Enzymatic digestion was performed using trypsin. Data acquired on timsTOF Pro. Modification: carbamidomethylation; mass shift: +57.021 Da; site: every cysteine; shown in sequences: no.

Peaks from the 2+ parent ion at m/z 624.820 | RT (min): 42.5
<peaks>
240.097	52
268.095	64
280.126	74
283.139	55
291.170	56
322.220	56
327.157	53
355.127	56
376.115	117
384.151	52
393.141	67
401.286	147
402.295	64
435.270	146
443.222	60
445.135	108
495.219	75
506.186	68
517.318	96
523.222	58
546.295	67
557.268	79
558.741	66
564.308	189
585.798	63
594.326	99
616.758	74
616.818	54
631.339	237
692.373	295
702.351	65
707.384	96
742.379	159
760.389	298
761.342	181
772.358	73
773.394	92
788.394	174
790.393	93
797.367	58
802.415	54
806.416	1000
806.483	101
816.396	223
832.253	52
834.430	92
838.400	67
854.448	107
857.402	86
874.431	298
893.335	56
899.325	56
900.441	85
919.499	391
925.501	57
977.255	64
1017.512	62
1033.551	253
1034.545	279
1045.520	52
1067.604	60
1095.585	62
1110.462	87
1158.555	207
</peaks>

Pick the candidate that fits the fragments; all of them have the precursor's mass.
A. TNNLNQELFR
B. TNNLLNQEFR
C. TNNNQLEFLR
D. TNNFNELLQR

A (TNNLNQELFR).

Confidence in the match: firm, 99%
Ion assignments: 806.416 y6 | 919.499 y7 | 692.373 y5 | 1034.545 y8+i | 1033.551 y8 | 564.308 y4 | 788.394 y6-H2O | 435.270 y3 | 557.268 b5 | 546.295 y4-H2O | 443.222 b4